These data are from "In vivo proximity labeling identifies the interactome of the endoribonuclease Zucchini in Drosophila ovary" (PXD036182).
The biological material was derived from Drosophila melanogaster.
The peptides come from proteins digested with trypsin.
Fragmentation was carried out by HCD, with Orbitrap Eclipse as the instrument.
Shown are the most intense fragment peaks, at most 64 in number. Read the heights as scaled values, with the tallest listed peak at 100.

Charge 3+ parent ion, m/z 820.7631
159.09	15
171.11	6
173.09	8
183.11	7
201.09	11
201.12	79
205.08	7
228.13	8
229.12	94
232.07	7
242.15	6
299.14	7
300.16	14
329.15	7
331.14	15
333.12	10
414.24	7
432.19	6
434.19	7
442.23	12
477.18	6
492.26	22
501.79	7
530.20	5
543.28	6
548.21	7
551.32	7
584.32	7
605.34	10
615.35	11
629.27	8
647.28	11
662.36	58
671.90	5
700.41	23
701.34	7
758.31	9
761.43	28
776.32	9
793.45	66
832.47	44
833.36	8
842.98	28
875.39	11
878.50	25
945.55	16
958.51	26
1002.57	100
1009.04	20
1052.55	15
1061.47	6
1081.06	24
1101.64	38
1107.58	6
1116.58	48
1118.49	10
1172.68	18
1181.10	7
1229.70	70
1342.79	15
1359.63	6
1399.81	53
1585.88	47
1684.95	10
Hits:
#1 VEAGSTC(+57.02)AVWGLGAVGLAVGLGC(+57.02)KK [99%]
Modifications: carbamidomethylation on C7 and carbamidomethylation on C23
Theoretical neutral mass: 2459.2665 Da
Mass error: +0.4 ppm
Matched intensity: 91%
Bond coverage: 21 of 24
From protein: Alcohol dehydrogenase class-3 (Fdh, P46415)
Residues: 192-216
Protein's organism: Drosophila melanogaster
Observed mass: 2459.267 Da
Order not shown by the fragments: G22-K25
Assignments:
- 159.09: Imm-W
- 171.11: int. AV
- 173.09: int. EA-CO
- 201.09: int. EA
- 201.12: a2+
- 228.13: int. GLG
- 229.12: b2+
- 232.07: int. C(+57.02)A
- 242.15: int. LGA
- 300.16: b3+
- 331.14: int. C(+57.02)AV
- 333.12: int. TC(+57.02)A
- 432.19: int. TC(+57.02)AV
- 492.26: y4+
- 501.79: y10++
- 551.32: y11++
- 605.34: y5+
- 615.35: y13++
- 662.36: y6+
- 671.90: y14++
- 700.41: y15++
- 758.31: b8-H2O+
- 761.43: y7+
- 776.32: b8+
- 793.45: y16++
- 832.47: y8+
- 842.98: y17++
- 875.39: b9+
- 878.50: y18++
- 945.55: y9+
- 958.51: y19++
- 1002.57: y10+
- 1009.04: y20++
- 1052.55: y21++
- 1061.47: b10+
- 1081.06: y22++
- 1101.64: y11+
- 1107.58: y23-H2O++
- 1116.58: y23++
- 1118.49: b11+
- 1172.68: y12+
- 1181.10: y24++
- 1229.70: y13+
- 1342.79: y14+
- 1359.63: b14+
- 1399.81: y15+
- 1585.88: y16+
- 1684.95: y17+